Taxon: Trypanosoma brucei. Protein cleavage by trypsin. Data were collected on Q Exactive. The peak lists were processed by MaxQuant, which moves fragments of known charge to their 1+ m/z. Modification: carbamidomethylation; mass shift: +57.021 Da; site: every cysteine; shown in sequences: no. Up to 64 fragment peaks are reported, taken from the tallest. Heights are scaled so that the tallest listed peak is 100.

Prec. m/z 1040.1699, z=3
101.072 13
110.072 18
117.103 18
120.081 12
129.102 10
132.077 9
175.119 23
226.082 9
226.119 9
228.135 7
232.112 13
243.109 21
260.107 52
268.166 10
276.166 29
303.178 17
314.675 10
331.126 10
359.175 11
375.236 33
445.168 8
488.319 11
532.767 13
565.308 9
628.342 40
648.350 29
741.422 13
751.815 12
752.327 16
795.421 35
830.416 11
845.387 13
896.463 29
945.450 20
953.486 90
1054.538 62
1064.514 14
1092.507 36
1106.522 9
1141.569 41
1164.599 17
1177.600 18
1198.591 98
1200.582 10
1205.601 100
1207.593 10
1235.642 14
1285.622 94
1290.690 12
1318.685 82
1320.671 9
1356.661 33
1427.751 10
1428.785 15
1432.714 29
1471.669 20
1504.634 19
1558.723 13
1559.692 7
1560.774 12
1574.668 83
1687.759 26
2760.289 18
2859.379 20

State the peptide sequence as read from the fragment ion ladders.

The uncharged mass of the precursor at m/z 1040.1699 (3+) is 3117.488 Da.

In the y series, reading runs from the C-terminus and begins at water plus a proton (19.018):
y1 175.119: +156.101 = R
y2 276.166: +101.047 = T
y3 375.236: +99.070 = V
y4 488.319: +113.083 = L/I
y5 648.350: +160.031 = C(+57.02)
y6 795.421: +147.071 = F
y7 896.463: +101.042 = T
y8 953.486: +57.023 = G
y9 1054.538: +101.052 = T
y10 1141.569: +87.031 = S
y11 1198.591: +57.022 = G
y12 1285.622: +87.031 = S
y13 1356.661: +71.039 = A
y14 1471.669: +115.008 = D
y? 2859.379: +1387.710 = unidentified residues
Remaining mass between the last y ion and MH+: 259.12 = possibly C(+57.02) + V, or K + M, or M + Q (order not shown)

In the b series, reading runs from the N-terminus and begins at a proton (1.007):
b2 260.107: +259.100 = possibly C(+57.02) + V, or M + Q (order not shown)
b3 359.175: +99.068 = V
b? 830.416: +471.241 = unidentified residues
b? 945.450: +115.034 = D
b? 1092.507: +147.057 = F
b? 1205.601: +113.094 = L/I
b? 1318.685: +113.084 = L/I
b? 1432.714: +114.029 = N
b? 1560.774: +128.060 = Q

Joining the ladders at b 1560.774 and y 1471.669: 87.06 = S

Sequence with mass gaps: [gap 259.100]V[gap 471.241]DFLLNQSDASGSTGTFCLVTR. Mass does not tell L from I, so L stands for either.

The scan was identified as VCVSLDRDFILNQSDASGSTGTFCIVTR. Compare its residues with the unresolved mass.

259.100: VC(cam), 259.099 by calculation
471.241: SLDR, 471.244 by calculation
Calculated mass 3117.486 Da; observed 3117.488 Da.

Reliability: 0.99
Explained peaks: 175.119 [y_1], 276.166 [y_2], 375.236 [y_3], 488.319 [y_4], 648.350 [y_5], 795.421 [y_6], 896.463 [y_7], 953.486 [y_8], 1054.538 [y_9], 1141.569 [y_10], 1198.591 [y_11], 1285.622 [y_12], 1356.661 [y_13], 1471.669 [y_14], 1558.723 [y_15], 2859.379 [y_26], 260.107 [b_2], 359.175 [b_3], 830.416 [b_7], 945.450 [b_8], 1092.507 [b_9], 1205.601 [b_10], 1318.685 [b_11], 1432.714 [b_12], 1560.774 [b_13], 232.112 [a_2], 1064.514 [a_9], 1177.600 [a_10], 1290.690 [a_11], 228.135 [internal-LN], 243.109 [internal-NQ], 331.126 [internal-QSD], 445.168 [internal-NQSD], 101.072 [imm. Q], 120.081 [imm. F]